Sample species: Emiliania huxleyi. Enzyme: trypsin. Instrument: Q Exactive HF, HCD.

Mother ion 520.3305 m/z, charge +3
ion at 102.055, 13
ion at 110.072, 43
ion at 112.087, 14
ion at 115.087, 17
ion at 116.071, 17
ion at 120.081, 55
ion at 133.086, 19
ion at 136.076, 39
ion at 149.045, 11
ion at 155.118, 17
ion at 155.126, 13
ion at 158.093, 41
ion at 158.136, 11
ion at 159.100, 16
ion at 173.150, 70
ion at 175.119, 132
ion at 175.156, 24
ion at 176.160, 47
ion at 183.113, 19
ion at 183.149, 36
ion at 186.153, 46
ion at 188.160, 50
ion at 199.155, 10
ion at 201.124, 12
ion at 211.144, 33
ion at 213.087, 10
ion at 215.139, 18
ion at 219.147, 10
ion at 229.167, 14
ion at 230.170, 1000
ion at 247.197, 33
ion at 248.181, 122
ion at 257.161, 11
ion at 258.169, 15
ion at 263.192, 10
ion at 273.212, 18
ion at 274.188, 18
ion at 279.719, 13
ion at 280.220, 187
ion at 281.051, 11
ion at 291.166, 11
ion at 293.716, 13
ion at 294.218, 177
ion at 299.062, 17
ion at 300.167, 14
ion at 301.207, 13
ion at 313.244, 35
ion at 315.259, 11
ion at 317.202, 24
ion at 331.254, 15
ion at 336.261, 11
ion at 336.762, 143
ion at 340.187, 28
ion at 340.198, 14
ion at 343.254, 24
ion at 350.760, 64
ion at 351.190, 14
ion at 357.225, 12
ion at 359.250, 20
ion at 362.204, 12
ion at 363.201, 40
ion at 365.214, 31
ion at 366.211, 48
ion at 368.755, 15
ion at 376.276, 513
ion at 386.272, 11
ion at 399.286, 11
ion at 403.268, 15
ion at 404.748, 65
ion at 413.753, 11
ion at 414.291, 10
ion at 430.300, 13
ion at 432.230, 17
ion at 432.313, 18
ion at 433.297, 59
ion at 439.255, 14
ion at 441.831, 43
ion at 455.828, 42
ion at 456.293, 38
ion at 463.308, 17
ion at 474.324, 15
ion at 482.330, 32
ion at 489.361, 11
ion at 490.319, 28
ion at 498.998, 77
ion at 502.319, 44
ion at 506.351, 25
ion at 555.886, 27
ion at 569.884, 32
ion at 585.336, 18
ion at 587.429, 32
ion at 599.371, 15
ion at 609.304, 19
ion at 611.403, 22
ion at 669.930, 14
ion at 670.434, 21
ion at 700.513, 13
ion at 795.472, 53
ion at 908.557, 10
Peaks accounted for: 102.055 [immonium E], 112.087 [immonium R-NH3], 158.093 [y1-NH3+], 175.119 [y1+], 230.170 [cleaved tag], 257.161 [y2-NH3+], 274.188 [y2+], 294.218 [b1++], 350.760 [b2++], 357.225 [y3-CH4SO+], 399.286 [b3++], 455.828 [b4++], 456.293 [y4-CH4SO+], 498.998 [p-CH4SO+++], 569.884 [b6++], 585.336 [y5-CH4SO+], 587.429 [b1+], 700.513 [b2+], 795.472 [y7-CH4SO+], 908.557 [y8-CH4SO+]
Candidates:
* (+229.16)-K(+229.16)IPLEVM(+15.99)VR [0.90]
Calculated mass: 1557.9682 Da; Precursor error: +0.9 ppm; Intensity explained: 40%; From protein: peptidylprolyl isomerase (EMIHUDRAFT_440955, R1F9L9); Species: Emiliania huxleyi